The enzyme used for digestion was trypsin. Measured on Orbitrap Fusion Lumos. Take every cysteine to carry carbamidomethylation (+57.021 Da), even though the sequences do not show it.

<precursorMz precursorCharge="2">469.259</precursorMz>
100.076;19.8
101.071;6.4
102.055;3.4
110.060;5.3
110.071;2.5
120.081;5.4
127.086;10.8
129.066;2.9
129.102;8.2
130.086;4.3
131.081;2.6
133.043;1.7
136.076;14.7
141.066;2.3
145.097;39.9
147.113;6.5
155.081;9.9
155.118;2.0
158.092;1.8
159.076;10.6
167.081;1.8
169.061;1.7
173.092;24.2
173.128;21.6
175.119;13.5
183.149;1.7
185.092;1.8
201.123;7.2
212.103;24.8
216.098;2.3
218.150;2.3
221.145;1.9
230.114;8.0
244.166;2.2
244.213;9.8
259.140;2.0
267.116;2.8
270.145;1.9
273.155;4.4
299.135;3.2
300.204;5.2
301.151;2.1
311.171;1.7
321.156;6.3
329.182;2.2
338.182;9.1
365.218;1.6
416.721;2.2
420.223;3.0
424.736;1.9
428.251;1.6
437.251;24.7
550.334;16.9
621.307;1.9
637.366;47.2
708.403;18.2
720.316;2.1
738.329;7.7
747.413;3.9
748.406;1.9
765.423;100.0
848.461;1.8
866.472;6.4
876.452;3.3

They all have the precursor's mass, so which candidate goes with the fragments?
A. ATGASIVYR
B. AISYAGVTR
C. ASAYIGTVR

ATGASIVYR, choice A. b and y ions that find a matching peak: 11 for A, 2 for B and 5 for C.

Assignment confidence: near certain
Fragment assignments:
mz,ion
101.07,internal-GA-CO
129.07,internal-GA
131.08,internal-TG-CO
136.08,immonium Y
141.07,internal-TG-H2O
145.10,a2
155.08,b2-H2O
158.09,y1-NH3
159.08,internal-TG
173.09,b2
173.13,internal-SI-CO
175.12,y1
201.12,internal-SI
212.10,b3-H2O
216.10,internal-GAS
230.11,b3
273.16,a4
301.15,b4
321.16,y2-NH3
329.18,internal-GASI
338.18,y2
420.22,y3-NH3
424.74,y8-H2O^2
437.25,y3
550.33,y4
637.37,y5
708.40,y6
747.41,y7-H2O
748.41,y7-NH3
765.42,y7
848.46,y8-H2O
866.47,y8